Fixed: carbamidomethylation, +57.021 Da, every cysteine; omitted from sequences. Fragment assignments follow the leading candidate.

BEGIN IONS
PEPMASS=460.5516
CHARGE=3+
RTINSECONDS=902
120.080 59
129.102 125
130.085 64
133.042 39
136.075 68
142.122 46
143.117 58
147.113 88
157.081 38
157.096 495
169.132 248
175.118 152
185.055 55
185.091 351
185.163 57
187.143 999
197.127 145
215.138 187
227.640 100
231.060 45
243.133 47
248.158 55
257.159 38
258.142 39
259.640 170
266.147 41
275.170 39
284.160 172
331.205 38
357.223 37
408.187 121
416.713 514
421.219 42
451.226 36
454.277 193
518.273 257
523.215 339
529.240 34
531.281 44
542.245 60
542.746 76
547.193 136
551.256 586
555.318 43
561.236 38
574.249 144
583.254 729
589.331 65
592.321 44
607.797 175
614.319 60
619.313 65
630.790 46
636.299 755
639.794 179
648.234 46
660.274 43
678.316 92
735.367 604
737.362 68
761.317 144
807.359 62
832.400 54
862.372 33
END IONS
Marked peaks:
y1 175.12
y3 421.22
y4 518.27
y4^2 259.64
y5 619.31
y9^2 583.25
y10^2 639.79
b2 215.14
b6 761.32
b7 862.37
y2-NH3 257.16
y3-CH4SO 357.22
y4-CH4SO 454.28
y4-CH4SO^2 227.64
y5-CH4SO 555.32
y9-CH4SO^2 551.26
y9-H2O^2 574.25
y10-CH4SO^2 607.80
y10-H2O^2 630.79
b2-H2O 197.13
a2 187.14
int CRDD 547.19
imm C(cam) 133.04
Best candidate: TLCRDDTPM[Oxidation]VR
P(correct): 0.99
Chemical formula: C54H94N18O20S2
Theoretical neutral mass: 1378.6333 Da
Precursor error: -0.3 ppm
Cleavages seen: 6 of 10
Protein match: Probable serine/threonine-protein phosphatase PP2A regulatory subunit (paa-1, Q09543)
Measured neutral mass: 1378.633 Da
Residues whose order the peaks leave open: C3-D6, M9-V10

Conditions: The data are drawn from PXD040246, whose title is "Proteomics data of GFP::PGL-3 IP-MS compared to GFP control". The sample was sourced from Caenorhabditis elegans. Conditions of this sample: material: embryos; treatment: heat stress (26 °C); extract: GFP-Trap immunoprecipitation. The proteins were cleaved with trypsin. MS instrument: Orbitrap Exploris 480 | fragmentation: HCD.